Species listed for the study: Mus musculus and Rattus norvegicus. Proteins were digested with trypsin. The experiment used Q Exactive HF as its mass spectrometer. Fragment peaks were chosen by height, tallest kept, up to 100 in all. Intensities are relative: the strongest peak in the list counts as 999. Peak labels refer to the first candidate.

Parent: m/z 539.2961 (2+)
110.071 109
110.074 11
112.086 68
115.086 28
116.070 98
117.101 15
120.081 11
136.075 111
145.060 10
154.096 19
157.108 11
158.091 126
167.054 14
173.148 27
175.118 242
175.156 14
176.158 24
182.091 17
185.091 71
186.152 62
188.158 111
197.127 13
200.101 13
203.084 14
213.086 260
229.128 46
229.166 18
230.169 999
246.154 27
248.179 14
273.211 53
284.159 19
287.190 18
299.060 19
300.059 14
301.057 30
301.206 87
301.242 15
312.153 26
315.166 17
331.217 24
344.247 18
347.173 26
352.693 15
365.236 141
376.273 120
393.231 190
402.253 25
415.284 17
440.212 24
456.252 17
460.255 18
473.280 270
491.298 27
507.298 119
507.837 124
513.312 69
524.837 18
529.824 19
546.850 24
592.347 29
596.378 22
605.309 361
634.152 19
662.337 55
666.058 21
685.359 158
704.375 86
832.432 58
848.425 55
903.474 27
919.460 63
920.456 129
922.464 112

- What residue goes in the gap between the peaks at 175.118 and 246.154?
  Observed difference: 71.036. Matching residue: alanine (A). Residue mass: 71.037.

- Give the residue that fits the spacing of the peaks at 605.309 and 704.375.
  The spacing comes out at 99.066. That corresponds to valine (V), residue mass 99.068.

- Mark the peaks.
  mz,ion
112.086,imm R-NH3
136.075,imm Y
157.108,y1-H2O
158.091,y1-NH3
175.118,y1
229.128,y2-NH3
230.169,tag ion
246.154,y2
312.153,int(PDV)
365.236,a1
393.231,b1
440.212,int(PDVQ)
456.252,y4-NH3
473.280,y4
605.309,b3
685.359,y6
704.375,b4
832.432,b5
903.474,b6

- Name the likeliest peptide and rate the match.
  [TMT6plex]-YPDVQAR [fairly confident]

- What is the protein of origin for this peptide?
  Cytochrome P450 1B1 (Cyp1b1, Q64429, Mus musculus), residues 349 to 355 (not unique: other genes encoding it, 1).

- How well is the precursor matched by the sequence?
  Using the theoretical m/z of 539.2982, one obtains an error of -3.8 ppm.